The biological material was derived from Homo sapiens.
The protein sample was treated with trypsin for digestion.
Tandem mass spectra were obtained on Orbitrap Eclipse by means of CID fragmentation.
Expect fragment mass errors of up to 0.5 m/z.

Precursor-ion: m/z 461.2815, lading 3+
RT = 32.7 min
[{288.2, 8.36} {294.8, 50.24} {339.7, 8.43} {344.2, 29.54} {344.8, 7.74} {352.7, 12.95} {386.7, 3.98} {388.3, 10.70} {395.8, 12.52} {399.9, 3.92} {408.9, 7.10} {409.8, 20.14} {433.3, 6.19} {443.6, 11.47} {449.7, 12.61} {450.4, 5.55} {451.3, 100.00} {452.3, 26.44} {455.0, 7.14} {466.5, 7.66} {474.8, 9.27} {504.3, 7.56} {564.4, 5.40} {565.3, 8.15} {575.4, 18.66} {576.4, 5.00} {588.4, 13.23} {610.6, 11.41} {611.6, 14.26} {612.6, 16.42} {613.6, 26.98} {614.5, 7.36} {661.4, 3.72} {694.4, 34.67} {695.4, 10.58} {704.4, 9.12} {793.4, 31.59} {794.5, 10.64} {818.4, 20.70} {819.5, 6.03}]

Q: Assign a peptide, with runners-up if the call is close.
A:
1. [+304.2071]-QAAENIK[+304.2071] 99%

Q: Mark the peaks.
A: 451.3 = y1, 452.3 = y1 isotope, 818.4 = b5, 409.8 = b5^2+, 575.4 = b3, 352.7 = b4^2+, 704.4 = b4, 339.7 = y3^2+, 504.3 = b2, 819.5 = b5 isotope, 564.4 = y2, 576.4 = b3 isotope, 661.4 = y3-NH3

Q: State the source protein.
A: Acyl-protein thioesterase 1 (LYPLA1, O75608), residues 91 to 97.

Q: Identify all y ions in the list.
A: y1, y2 and y3.

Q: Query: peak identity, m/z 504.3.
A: At m/z 504.3: b2, corresponding to the first 2 residues (QA), charge 1+.